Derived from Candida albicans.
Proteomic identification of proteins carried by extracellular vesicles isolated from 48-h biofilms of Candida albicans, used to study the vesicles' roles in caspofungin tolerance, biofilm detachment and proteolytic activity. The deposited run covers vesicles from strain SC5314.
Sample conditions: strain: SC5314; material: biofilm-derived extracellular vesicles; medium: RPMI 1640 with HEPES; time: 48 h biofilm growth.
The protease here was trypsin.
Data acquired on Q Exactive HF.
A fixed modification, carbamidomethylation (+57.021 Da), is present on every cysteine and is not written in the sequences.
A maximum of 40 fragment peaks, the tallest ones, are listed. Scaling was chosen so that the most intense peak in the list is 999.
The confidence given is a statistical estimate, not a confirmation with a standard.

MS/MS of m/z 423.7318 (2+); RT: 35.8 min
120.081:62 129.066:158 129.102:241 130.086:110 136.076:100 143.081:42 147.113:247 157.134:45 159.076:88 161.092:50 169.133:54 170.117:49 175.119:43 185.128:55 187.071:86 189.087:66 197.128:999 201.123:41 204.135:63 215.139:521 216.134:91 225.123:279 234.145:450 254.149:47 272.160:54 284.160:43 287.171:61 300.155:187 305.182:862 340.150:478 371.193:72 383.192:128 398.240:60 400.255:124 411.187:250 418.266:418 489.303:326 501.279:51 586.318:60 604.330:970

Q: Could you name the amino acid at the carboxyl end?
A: Lysine, symbol K.

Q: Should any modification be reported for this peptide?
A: No.

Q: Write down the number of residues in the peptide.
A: It has 8 residues.

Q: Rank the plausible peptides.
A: EIDAIASK, 99%

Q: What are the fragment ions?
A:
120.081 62 n/a
129.066 158 n/a
129.102 241 y(1)-H2O+
130.086 110 y(1)-NH3+
136.076 100 n/a
143.081 42 n/a
147.113 247 y(1)+
157.134 45 int(AI-CO)
159.076 88 int(AS)
161.092 50 n/a
169.133 54 n/a
170.117 49 n/a
175.119 43 n/a
185.128 55 int(AI)
187.071 86 int(DA)
189.087 66 n/a
197.128 999 n/a
201.123 41 y(4)-NH3++
204.135 63 n/a
215.139 521 a(2)+
216.134 91 y(2)-H2O+
225.123 279 b(2)-H2O+
234.145 450 y(2)+
254.149 47 int(IAS-H2O)
272.160 54 int(IAS)
284.160 43 n/a
287.171 61 y(3)-H2O+
300.155 187 int(IDA)
305.182 862 y(3)+
340.150 478 b(3)-H2O+
371.193 72 int(DAIA)
383.192 128 n/a
398.240 60 n/a
400.255 124 y(4)-H2O+
411.187 250 b(4)-H2O+
418.266 418 y(4)+
489.303 326 y(5)+
501.279 51 n/a
586.318 60 y(6)-H2O+
604.330 970 y(6)+

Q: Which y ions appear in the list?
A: y1, y2, y3, y4, y5 and y6.

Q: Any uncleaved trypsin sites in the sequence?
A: No missed sites.